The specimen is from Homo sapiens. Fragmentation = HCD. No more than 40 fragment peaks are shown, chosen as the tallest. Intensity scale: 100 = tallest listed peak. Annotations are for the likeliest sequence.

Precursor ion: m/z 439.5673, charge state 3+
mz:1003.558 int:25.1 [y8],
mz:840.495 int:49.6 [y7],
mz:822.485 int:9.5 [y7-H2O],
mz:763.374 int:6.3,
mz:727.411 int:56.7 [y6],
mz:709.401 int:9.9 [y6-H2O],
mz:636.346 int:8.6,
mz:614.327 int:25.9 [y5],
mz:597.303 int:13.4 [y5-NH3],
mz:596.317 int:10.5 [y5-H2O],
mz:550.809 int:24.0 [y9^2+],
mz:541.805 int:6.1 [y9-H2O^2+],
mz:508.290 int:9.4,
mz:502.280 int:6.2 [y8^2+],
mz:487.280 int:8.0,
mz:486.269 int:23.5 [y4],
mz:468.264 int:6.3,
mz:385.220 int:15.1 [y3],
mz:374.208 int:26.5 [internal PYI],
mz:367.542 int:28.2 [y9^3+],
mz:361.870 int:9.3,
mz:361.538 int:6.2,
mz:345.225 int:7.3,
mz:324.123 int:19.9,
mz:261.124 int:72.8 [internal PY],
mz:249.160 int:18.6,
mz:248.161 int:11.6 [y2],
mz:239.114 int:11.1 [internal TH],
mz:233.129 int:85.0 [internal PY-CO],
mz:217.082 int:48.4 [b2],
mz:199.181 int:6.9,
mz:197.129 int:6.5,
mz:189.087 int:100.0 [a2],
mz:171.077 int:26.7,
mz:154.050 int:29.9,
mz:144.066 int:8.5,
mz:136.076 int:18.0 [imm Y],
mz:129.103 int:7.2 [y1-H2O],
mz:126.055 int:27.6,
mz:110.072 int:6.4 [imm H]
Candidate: SEPYIIQTHTK (confident)
Modified residues: none
Formula: C59H93N15O19
Calculated monoisotopic mass: 1315.6772 Da
Precursor error: +2.2 ppm
Backbone bonds with an ion: 8 of 10
From protein: Leucine-rich repeat-containing protein 4 (LRRC4, Q9HBW1)
Neutral mass: 1315.680 Da